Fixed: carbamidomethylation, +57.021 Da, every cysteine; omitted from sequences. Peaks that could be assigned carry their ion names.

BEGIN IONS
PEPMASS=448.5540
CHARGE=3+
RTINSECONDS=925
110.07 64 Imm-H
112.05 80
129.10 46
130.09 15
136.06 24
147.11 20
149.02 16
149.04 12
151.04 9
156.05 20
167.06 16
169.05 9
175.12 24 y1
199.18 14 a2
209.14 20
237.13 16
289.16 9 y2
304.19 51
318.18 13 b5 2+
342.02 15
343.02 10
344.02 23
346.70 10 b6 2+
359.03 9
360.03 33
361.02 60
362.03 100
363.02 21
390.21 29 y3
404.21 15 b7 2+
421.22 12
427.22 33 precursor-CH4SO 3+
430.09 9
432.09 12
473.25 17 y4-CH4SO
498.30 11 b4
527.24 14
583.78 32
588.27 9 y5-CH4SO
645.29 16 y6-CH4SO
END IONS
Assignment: IIRDHGDM[+15.9949]TNR (0.99)
Elemental formula: C53H90N20O19S; Monoisotopic mass: 1342.6412 Da; Mass error: -0.8 ppm; From protein: Pre-mRNA-processing-splicing factor 8 (PRPF8, Q6P2Q9); Position in protein: 69-79; Measured neutral mass: 1342.640 Da; Order not fixed by the main ion series: I1-D4

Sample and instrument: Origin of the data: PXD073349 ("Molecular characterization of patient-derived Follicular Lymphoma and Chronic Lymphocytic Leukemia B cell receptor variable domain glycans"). The biological material was derived from Homo sapiens. Experimental condition: material: B cell receptor immunoglobulin (gel band); isotype: IgM. The protein sample was treated with trypsin for digestion. Mass spectrometer used: Orbitrap Exploris 480.